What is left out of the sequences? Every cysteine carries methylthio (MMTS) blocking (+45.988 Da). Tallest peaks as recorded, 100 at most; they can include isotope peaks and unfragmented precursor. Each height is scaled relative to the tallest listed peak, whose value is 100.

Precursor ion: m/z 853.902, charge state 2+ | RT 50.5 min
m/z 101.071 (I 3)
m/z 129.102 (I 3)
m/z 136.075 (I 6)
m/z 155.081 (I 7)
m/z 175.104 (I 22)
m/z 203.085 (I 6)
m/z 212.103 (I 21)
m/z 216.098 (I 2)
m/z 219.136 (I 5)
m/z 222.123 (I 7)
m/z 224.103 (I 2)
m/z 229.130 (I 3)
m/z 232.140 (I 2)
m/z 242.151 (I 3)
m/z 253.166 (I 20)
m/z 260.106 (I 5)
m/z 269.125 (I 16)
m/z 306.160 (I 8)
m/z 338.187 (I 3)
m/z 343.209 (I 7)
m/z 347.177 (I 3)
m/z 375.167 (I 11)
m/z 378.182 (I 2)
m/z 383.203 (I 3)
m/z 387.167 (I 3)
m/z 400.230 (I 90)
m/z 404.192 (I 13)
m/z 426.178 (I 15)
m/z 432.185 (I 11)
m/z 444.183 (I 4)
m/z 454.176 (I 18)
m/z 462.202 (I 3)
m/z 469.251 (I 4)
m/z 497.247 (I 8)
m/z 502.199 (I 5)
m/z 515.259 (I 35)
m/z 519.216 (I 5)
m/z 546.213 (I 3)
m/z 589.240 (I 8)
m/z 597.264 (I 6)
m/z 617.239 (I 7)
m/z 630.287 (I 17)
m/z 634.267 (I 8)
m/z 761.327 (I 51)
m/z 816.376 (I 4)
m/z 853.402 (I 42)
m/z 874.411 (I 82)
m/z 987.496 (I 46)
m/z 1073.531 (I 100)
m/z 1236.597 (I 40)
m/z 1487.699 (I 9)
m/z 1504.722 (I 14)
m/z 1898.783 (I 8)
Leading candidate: AMGPNYSIIMDNGPAR, fairly confident, 90%
Chemical formula: C72H115N21O23S2
Matched intensity: 48%
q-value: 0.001
Source protein: Aminopeptidase W07G4.4 (lap-2, A0AAD8CPG9)
Residues: 385-400
Order taken from the database: A1-M2, P4-N5, S7-N12, P14-R16
Fragment ions: y10+ = 1073.531 | y4+ = 400.230 | y11+ = 1236.597 | PN internal = 212.103 | b5-NH3+ = 454.176 | GPN internal = 269.125 | y14+ = 1504.722 | PNY internal = 375.167 | GPNY internal = 432.185 | y14-NH3+ = 1487.699 | b6+ = 634.267 | y5-NH3+ = 497.247 | b6-NH3+ = 617.239 | y3+ = 343.209 | GP internal = 155.081 | b2+ = 203.085 | Imm-Y = 136.075 | b3+ = 260.106 | b8-H2O+ = 816.376 | PNYS internal = 462.202 | y2-NH3+ = 229.130 | y4-NH3+ = 383.203

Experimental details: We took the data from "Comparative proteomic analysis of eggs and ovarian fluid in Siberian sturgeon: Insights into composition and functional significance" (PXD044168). The sample comes from Acipenser baerii. The peptides come from proteins digested with trypsin. Acquisition instrument: Orbitrap Exploris 480.